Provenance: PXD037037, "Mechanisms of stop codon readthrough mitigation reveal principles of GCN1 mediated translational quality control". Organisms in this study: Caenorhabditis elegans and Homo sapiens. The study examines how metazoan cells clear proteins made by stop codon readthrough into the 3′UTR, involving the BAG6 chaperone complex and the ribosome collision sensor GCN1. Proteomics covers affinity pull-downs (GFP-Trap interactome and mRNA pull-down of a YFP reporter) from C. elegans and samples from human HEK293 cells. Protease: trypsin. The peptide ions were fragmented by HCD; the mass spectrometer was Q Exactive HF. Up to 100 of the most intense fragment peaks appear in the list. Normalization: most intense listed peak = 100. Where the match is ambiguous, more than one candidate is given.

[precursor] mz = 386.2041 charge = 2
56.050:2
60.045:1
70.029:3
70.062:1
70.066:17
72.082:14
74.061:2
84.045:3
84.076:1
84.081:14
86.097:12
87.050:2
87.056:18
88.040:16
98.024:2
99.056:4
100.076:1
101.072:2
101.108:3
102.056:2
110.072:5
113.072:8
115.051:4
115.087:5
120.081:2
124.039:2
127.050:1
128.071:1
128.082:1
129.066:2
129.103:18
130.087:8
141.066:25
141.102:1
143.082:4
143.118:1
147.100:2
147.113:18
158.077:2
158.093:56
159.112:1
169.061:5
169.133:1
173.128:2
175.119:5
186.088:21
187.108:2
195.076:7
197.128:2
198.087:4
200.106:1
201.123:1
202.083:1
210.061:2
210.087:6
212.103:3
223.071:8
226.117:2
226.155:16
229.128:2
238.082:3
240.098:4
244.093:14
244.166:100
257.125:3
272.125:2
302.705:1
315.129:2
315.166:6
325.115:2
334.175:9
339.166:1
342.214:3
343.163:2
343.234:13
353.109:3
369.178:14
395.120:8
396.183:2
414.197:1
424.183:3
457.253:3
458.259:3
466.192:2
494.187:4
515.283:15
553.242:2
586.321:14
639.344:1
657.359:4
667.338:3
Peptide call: NAAGDVPK 99%
Elemental formula: C32H54N10O12
Matched intensity: 69%
Bond coverage: 7 of 7
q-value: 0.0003
Taxon: Caenorhabditis elegans
Order not shown by the fragments: none
Assigned peaks: 70.066 is immonium P; 72.082 is immonium V; 84.081 is immonium K-NH3; 87.056 is a1; 88.040 is immonium D; 101.072 is internal AG-CO; 101.108 is immonium K; 115.087 is internal AA-CO; 129.066 is internal AG; 129.103 is y1-H2O; 130.087 is y1-NH3; 143.082 is internal AA; 147.113 is y1; 158.093 is a2; 169.061 is b2-NH3; 169.133 is internal VP-CO; 186.088 is b2; 197.128 is internal VP; 226.155 is y2-H2O; 229.128 is a3; 240.098 is b3-NH3; 244.093 is internal AGD; 244.166 is y2; 257.125 is b3; 272.125 is internal GDV; 315.129 is internal AAGD; 343.163 is internal AGDV; 343.234 is y3; 369.178 is internal GDVP; 458.259 is y4; 515.283 is y5; 586.321 is y6; 639.344 is y7-H2O; 657.359 is y7